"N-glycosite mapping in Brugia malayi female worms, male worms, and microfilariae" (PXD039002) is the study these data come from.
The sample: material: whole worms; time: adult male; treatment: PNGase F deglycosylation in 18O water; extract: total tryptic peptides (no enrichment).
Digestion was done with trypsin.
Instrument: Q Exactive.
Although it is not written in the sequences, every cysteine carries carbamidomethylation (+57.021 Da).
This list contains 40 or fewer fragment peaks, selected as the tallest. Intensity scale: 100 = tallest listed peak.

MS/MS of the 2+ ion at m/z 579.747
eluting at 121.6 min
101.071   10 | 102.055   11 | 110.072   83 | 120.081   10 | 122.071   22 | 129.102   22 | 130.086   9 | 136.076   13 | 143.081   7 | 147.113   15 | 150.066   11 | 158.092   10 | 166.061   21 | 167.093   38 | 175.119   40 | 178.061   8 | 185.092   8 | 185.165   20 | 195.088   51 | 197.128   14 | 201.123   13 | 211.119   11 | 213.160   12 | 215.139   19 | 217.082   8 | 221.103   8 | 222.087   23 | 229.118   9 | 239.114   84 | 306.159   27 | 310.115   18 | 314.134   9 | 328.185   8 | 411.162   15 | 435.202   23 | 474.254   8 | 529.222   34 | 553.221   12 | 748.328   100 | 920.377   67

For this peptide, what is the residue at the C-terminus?
Residue: arginine (R).

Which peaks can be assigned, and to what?
y(1) at 175.12; y(2) at 306.16; y(3) at 435.20; y(6) at 748.33; y(8) at 920.38; y(9)(2+) at 529.22; b(2) at 239.11; b(4) at 411.16; y(1)-NH3 at 158.09; b(2)-H2O at 221.10; a(2) at 211.12; int HG-CO at 167.09; int HG at 195.09; int TD at 217.08; int HGD at 310.12; int DPT at 314.13; immonium E at 102.06; immonium H at 110.07

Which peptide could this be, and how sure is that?
THGDPTDEMR
Chance of being right: 0.99
Alternatives: none found

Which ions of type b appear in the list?
b2 and b4.

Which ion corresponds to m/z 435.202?
At m/z 435.202: y(3), corresponding to the last 3 residues (EMR), charge 1+.

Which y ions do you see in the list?
y1, y2, y3, y6, y8 and y9.

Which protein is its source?
Superoxide dismutase [Cu-Zn] (Q0GGV6), residues 84 to 93; it is shared, with other genes numbering 1.